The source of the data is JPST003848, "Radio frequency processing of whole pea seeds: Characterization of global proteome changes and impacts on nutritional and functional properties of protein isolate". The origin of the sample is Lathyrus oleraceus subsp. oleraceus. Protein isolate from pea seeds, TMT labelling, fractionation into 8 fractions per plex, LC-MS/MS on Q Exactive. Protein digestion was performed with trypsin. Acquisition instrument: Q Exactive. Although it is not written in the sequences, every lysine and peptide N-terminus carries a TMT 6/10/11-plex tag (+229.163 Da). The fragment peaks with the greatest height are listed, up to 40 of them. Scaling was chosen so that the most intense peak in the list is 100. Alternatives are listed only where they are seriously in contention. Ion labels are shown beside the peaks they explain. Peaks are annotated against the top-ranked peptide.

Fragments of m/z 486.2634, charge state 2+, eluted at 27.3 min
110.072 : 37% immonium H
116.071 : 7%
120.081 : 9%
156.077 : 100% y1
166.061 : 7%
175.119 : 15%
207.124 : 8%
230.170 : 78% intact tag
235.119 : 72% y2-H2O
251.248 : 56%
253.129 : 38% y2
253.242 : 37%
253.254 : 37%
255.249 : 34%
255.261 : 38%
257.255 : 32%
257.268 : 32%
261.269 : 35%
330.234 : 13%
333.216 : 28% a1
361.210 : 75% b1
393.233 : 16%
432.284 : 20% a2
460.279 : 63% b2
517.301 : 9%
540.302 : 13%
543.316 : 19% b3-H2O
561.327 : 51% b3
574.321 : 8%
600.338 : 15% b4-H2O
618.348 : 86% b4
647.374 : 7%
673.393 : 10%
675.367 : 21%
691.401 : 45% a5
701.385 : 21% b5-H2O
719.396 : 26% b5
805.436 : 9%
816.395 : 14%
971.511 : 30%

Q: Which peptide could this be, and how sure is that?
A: MVTGTPH
Reliability: 0.99
Could also be: nothing close

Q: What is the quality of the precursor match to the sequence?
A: The error is +1.4 ppm, given a calculated m/z of 486.2627.

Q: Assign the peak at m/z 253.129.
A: Assignment for m/z 253.129: y2, i.e. the last 2 residues (PH), charge 1+.

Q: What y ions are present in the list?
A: y1 and y2.